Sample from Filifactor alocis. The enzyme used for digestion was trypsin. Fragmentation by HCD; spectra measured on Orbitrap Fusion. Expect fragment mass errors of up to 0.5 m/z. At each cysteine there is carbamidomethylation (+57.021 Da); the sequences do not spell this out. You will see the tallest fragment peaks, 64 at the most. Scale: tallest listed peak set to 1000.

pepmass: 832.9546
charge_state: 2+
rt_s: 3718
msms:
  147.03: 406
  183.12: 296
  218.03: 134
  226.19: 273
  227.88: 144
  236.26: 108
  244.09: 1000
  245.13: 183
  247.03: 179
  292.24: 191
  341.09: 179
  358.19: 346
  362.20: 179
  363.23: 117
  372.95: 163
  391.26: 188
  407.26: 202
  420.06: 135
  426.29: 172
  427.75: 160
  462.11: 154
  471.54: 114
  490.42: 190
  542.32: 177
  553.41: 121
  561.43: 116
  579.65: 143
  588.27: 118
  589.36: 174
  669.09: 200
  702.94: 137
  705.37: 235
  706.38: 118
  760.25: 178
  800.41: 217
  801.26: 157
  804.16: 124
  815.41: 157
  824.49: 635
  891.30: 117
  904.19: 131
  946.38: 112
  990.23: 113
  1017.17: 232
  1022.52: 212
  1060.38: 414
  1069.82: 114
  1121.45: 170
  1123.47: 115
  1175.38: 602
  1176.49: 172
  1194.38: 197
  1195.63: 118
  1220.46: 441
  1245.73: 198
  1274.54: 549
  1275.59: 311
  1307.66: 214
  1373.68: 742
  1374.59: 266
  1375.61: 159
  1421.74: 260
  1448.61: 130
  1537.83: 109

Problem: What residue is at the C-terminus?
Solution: K, that is, lysine.

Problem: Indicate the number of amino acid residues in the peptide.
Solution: Length: 14 residues.

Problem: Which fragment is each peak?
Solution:
147.03  y1
226.19  y2-H2O
244.09  y2
292.24  b2
341.09  y3-NH3
358.19  y3
391.26  b3
542.32  y5
588.27  b5-NH3
705.37  y6
706.38  y6 isotope
815.41  b7-NH3 or y7-H2O
946.38  y8
1060.38  y9
1123.47  b9
1175.38  y10
1176.49  y10 isotope
1274.54  y11
1275.59  y11 isotope
1307.66  b11
1373.68  y12
1374.59  y12 isotope
1421.74  b12

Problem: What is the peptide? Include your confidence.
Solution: KYVVDNLQYALNPK
ID confidence: 99%